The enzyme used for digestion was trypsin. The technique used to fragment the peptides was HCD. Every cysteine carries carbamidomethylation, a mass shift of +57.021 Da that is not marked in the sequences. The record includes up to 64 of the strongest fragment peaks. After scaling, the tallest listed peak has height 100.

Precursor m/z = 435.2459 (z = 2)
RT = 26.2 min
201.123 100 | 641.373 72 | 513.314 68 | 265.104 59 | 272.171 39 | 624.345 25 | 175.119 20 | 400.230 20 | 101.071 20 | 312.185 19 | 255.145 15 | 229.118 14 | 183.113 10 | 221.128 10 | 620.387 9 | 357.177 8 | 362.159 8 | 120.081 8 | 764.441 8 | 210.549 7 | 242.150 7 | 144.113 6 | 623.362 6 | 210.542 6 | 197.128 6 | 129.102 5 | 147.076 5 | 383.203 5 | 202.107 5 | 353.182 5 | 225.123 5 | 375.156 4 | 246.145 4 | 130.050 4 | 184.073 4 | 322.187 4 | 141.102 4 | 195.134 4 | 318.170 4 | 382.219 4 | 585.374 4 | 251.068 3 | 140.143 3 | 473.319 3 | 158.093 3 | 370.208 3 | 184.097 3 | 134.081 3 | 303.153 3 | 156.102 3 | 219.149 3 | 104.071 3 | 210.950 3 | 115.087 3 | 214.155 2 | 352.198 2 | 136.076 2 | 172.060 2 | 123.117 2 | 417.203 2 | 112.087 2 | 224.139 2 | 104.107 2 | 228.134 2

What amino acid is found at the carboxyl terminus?
Arginine, R.

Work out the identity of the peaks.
{"y1+": 175.119, "y2+": 272.171, "y3+": 400.230, "y4+": 513.314, "y5+": 641.373, "b2+": 229.118, "b3+": 357.177, "y1-NH3+": 158.093, "y2-NH3+": 255.145, "y3-H2O+": 382.219, "y3-NH3+": 383.203, "y5-NH3+": 624.345, "a2+": 201.123, "internal-LQ-CO": 214.155, "internal-LQ": 242.150, "internal-QLQ": 370.208, "immonium Q": 101.071, "immonium R-NH3": 112.087}

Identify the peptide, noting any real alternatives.
  DLQLQPR (prob. 99%)

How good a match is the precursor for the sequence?
That is an error of +0.7 ppm, since the calculated m/z is 435.2456.

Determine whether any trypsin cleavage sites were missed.
Missed cleavages: none.

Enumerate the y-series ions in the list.
y1, y2, y3, y4 and y5.